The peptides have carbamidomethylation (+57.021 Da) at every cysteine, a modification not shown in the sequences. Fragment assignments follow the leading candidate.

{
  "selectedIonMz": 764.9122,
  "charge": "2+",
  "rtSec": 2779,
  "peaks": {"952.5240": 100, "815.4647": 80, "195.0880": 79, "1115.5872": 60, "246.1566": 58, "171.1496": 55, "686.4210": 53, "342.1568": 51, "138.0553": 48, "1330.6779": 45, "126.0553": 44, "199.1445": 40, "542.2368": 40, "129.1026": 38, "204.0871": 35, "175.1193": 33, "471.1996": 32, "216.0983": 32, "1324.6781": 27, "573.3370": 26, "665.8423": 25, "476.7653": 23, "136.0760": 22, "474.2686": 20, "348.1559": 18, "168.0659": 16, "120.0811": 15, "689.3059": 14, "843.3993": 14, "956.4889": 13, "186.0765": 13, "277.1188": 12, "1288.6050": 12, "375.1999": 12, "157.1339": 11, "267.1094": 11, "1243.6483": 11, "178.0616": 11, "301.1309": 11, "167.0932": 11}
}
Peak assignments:
175.1193 y1 +R
246.1566 y2 +A
375.1999 y3 +Q[Deamidated]
474.2686 y4 +V
573.3370 y5 +V
686.4210 y6 +L
815.4647 y7 +E
952.5240 y8 +H
476.7653 y8++
1115.5872 y9 +Y
1243.6483 y10 +Q
1330.6779 y11 +S
665.8423 y11++
199.1445 b2 +VV
843.3993 b7
956.4889 b8 +L
171.1496 a2
216.0983 int(SQ)
267.1094 int(HE)
301.1309 int(YH)
136.0760 Y immonium
Candidates, best first:
#1 VVSQYHELVVQ[Deamidated]AR [99%]
Calculated monoisotopic mass: 1527.8045 Da
Precursor error: +3.5 ppm
Explained intensity: 58%
Cleavages seen: 11 of 12

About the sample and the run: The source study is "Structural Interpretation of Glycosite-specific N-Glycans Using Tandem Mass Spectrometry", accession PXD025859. Experimental condition: organism: Mus musculus; material: brain; treatment: sialidase. Peptides were generated by digestion with trypsin. Acquisition details: instrument Orbitrap Fusion Lumos, fragmentation HCD.